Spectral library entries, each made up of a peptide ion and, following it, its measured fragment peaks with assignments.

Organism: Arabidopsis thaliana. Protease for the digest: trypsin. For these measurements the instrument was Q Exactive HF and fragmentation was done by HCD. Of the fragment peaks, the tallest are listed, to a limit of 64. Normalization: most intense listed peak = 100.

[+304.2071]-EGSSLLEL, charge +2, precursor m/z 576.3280
100.898   1
102.056   15 (immonium E)
102.106   1
114.936   1
166.332   2
166.339   1
171.455   1
172.537   1
173.129   1 (int. SL-CO)
197.129   29
199.181   4 (int. LL-CO)
201.124   1 (int. SL)
215.139   12
216.123   2
219.399   4
219.412   2
225.124   4
227.176   2 (int. LL)
230.171   4
243.134   64 (y2-H2O)
261.145   5 (y2)
271.648   2
280.654   2
301.771   2
301.789   2
305.216   1 (cleaved tag)
306.158   2
307.210   1
308.090   1
310.673   1
315.164   6
324.170   4
357.710   2
406.261   1 (a1)
433.256   2
434.257   12 (b1)
491.277   7 (b2)
550.315   4 (a3)
560.299   7 (b3-H2O)
578.310   14 (b3)
629.324   2
635.332   2
637.348   13 (a4)
646.330   3
647.332   50 (b4-H2O)
664.342   7
665.274   2
665.287   1
665.342   100 (b4)
732.425   4
748.421   2
750.431   29 (a5)
759.414   1
760.415   17 (b5-H2O)
777.432   4
778.426   67 (b5)
823.718   1
863.524   2
887.136   1
891.508   8 (b6)
892.525   2
1020.563   2
1053.694   1
P(correct): 0.99

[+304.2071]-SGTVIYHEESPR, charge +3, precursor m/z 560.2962
102.055   8 (immonium E)
110.072   99 (immonium H)
112.087   8 (immonium R-NH3)
136.076   72 (immonium Y)
158.093   7 (y1-NH3)
166.061   5
175.119   55 (y1)
230.060   6
230.171   14
237.123   10
239.114   6 (int. HE-CO)
255.146   20 (y2-NH3)
267.109   15 (int. HE)
272.172   15 (y2)
273.135   5 (int. YH-CO)
301.130   17 (int. YH)
305.214   13 (cleaved tag)
342.178   6 (y3-NH3)
359.204   28 (y3)
377.678   35 (y6^2)
378.141   5
388.288   11
392.247   8 (b1)
430.173   7 (int. YHE)
449.268   11 (b2)
450.316   5
451.320   27
459.210   5 (y7^2)
470.235   5 (y4-H2O)
483.183   7 (int. HEES)
488.247   34 (y4)
506.291   8
510.312   33
512.318   6
522.321   11 (a3)
532.305   24 (b3-H2O)
548.374   14
550.316   89 (b3)
599.278   8 (y5-H2O)
605.357   5
617.289   70 (y5)
621.389   23 (a4)
631.371   13 (b4-H2O)
648.383   6
649.384   100 (b4)
694.333   9
734.473   6 (a5)
737.320   6 (y6-NH3)
754.348   66 (y6)
762.468   42 (b5)
860.483   5
861.487   6
863.496   6
864.498   8
917.410   61 (y7)
925.533   11 (b6)
945.518   6
959.500   6
960.500   12
961.504   16
963.509   15
964.513   19
965.515   20
1030.496   20 (y8)
P(correct): 0.99

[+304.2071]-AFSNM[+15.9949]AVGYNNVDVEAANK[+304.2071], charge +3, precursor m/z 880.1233
136.076   29 (immonium Y)
184.072   6
187.108   7 (int. VD-CO)
193.098   12 (int. GY-CO)
212.067   7
214.119   9 (int. NV)
215.103   7 (int. VD)
221.092   9 (int. GY)
229.093   21 (int. NN)
230.171   25
278.114   7 (int. YN)
305.214   31 (cleaved tag)
328.162   10 (int. NNV)
329.146   6 (int. NVD)
353.696   9
362.701   8
376.252   29 (b1)
388.288   24
420.241   47
426.162   7
427.214   10
427.707   7
432.152   9
436.219   100
443.188   7 (int. NNVD)
449.178   8 (int. GYNN)
451.320   54 (y1)
471.738   19
491.315   9
503.224   7
519.310   52
521.273   7
523.321   25 (b2)
531.220   13
548.247   17
548.335   6 (y2-NH3)
549.783   8
565.363   74 (y2)
610.352   17 (b3)
636.400   58 (y3)
646.247   7
689.416   8
699.400   14
707.438   52 (y4)
717.411   29
724.395   60 (b4)
807.432   15 (b5-CH4SO)
808.445   7
818.469   11 (y5-H2O)
836.480   40 (y5)
852.479   24
862.463   8
871.429   28 (b5)
878.469   28 (b6-CH4SO)
914.472   10 (a6)
935.549   15 (y6)
942.467   55 (b6)
977.537   23 (b7-CH4SO)
1013.542   9 (a7)
1034.559   11 (b8-CH4SO)
1041.535   53 (b7)
1050.575   30 (y7)
1098.557   23 (b8)
1261.619   8 (b9)
P(correct): 0.99

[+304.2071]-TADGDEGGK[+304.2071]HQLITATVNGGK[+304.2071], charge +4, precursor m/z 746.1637
101.072   4 (immonium Q)
110.072   20 (immonium H)
173.056   3 (int. DG)
173.129   8
230.171   19
266.125   4 (int. HQ)
305.214   10 (cleaved tag)
340.699   3
388.288   8
406.262   6 (b1)
406.739   4
451.320   13 (y1)
471.260   4
477.300   4 (b2)
508.342   20 (y2)
516.948   16
525.947   5
526.279   35 (b10^3)
527.803   4
531.620   5
531.955   41
547.353   3 (y3-H2O)
548.374   14
559.634   19
562.962   4
564.360   3
565.363   56 (y3)
568.631   9
568.965   86 (b11^3)
592.327   20 (b3)
597.328   14
600.656   3
606.327   7
606.660   55 (b12^3)
635.023   8
644.020   3
644.355   22 (b13^3)
662.381   5 (y4-NH3)
663.361   8
672.034   22
678.037   5 (b14^3)
679.388   6
680.390   100
695.713   5
701.717   5 (b15^3)
706.388   6
719.876   6
720.385   33 (b9^2)
729.396   17
764.375   24 (b5)
774.913   4
775.380   7
779.459   23
788.915   17 (b10^2)
831.927   6
852.944   7 (b11^2)
880.507   14
888.470   4
893.416   7 (b6)
909.486   6 (b12^2)
946.517   8
951.542   7
966.023   3 (b13^2)
1052.590   9
P(correct): 0.90

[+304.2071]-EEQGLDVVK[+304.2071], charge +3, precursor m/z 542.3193
102.056   38 (immonium E)
112.827   2
120.081   2
136.076   29
141.066   3
143.118   2
171.113   2
181.061   5
183.149   3
187.108   3
194.648   4
197.129   45
198.088   2
199.071   6
209.056   2
216.099   2
219.360   3
225.124   23
226.083   14
227.067   3
230.171   10
232.178   1
233.093   4
244.093   12
245.078   2
250.119   8
278.115   2
286.140   2 (int. GLD)
301.777   2
305.215   20 (cleaved tag)
308.198   2
326.172   2
336.156   1
344.125   12
348.192   3
354.166   6
388.288   20
405.176   4
423.188   3
434.257   5 (b1)
450.316   2
451.320   100 (y1)
461.303   3
469.213   2
550.389   12 (y2)
563.301   5 (b2)
614.383   15
615.387   18
624.370   2
625.372   2
631.275   2
632.275   4
649.460   2 (y3)
691.358   5 (b3)
711.399   5
712.404   10
728.427   3
729.429   6
748.380   12 (b4)
764.491   2 (y4)
823.433   4
841.446   3
869.453   2
976.491   7 (b6)
P(correct): 0.99

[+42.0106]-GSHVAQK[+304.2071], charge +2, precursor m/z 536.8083
110.072   81 (immonium H)
112.087   1
136.076   1
158.093   2
167.056   1
175.119   5
179.093   4
197.104   6 (int. SH-CO)
207.088   1 (int. SH-H2O)
209.140   7 (int. HV-CO)
225.098   6 (int. SH)
230.170   8
232.141   1
232.177   2
237.135   5 (int. HV)
240.167   2
246.156   1
252.683   2
260.114   1
276.109   1
278.125   12
288.109   2
288.675   2
290.161   2
294.119   1
296.135   43 (a3)
299.062   3
305.214   7 (cleaved tag)
306.119   22 (b3-H2O)
324.130   100 (b3)
324.166   3 (int. SHV)
388.288   5
395.204   10 (a4)
405.188   2 (b4-H2O)
407.234   1
421.252   1
423.199   25 (b4)
443.776   1 (y5^2)
450.318   2
451.320   24 (y1)
494.236   9 (b5)
494.294   1
495.297   2
507.267   1
511.263   2
561.369   3 (y2-H2O)
562.352   6 (y2-NH3)
579.379   12 (y2)
615.379   2
622.294   2 (b6)
633.389   2 (y3-NH3)
649.414   2
650.415   39 (y3)
749.484   10 (y4)
915.483   1
916.485   1
917.490   2
1032.507   2
P(correct): 0.99